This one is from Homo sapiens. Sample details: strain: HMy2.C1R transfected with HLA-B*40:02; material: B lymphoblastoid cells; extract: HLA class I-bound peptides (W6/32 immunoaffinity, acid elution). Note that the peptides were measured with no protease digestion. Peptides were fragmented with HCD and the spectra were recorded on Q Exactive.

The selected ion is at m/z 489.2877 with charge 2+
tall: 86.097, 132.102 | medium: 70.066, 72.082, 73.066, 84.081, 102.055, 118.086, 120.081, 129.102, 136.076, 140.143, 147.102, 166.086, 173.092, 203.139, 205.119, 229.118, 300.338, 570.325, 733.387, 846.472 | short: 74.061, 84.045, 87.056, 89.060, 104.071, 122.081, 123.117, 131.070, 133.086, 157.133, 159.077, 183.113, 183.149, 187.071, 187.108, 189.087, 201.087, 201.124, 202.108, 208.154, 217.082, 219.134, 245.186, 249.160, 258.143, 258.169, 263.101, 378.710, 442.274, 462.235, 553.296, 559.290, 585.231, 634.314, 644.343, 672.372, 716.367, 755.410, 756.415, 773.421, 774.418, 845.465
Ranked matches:
#1 KEIAQYLL | very strong
PTMs: none
Chemical formula: C46H76N10O13
Monoisotopic mass: 976.5593 Da
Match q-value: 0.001
Observed mass: 976.561 Da
Order not shown by the fragments: K1-E2, I3-Q5
Fragment assignments: {"immonium L/I": 86.097, "y1": 132.102, "b6": 733.387, "immonium Y": 136.076, "b5": 570.325, "immonium K-NH3": 84.081, "immonium E": 102.055, "b7": 846.472, "y2": 245.186, "immonium E-H2O": 84.045, "b6-NH3": 716.367, "b5-NH3": 553.296, "b2": 258.143}